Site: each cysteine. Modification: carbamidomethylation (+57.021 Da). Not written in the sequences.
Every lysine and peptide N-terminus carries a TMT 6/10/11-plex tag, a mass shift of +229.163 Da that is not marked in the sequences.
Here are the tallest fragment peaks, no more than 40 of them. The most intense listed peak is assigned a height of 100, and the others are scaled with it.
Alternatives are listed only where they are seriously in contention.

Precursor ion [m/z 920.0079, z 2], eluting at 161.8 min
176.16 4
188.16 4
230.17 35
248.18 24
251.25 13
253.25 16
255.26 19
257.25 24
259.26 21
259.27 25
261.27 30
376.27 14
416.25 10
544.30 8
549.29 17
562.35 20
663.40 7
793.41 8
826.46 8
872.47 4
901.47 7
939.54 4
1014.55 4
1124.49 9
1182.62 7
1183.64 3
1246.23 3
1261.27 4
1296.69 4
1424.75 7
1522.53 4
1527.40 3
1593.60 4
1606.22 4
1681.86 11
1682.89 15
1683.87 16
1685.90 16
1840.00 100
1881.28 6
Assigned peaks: 376.27 = y1; 562.35 = y2; 663.40 = y3; 826.46 = y4; 939.54 = y5; 1182.62 = y7; 416.25 = b1; 544.30 = b2; 230.17 = cleaved tag
Peptide: WQINEIYTWK - 0.90
Chemical formula: C83[13C]8H133N17[15N]2O21
Precursor mass error: -6.5 ppm
Explained intensity: 21%
Taxon: Mytilus galloprovincialis
Order not shown by the fragments: N4-E5

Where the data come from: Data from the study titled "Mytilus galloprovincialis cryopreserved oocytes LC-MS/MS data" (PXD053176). Sample: Mytilus galloprovincialis. Protein extraction, acetone precipitation, TCEP reduction, iodoacetamide alkylation, trypsin digestion, TMT10plex labelling, multiplexing and pre-fractionation into 8 fractions; LC-ESI-MS/MS on an LTQ Orbitrap Elite. Experimental condition: material: oocytes; multiplexed conditions: seawater control, DMSO 1.5 M, ethylene glycol 1.5 M, each cryoprotectant with flash freezing or monitored slow freezing; fraction: 7. Digestion: trypsin. Spectra from LTQ Orbitrap Elite.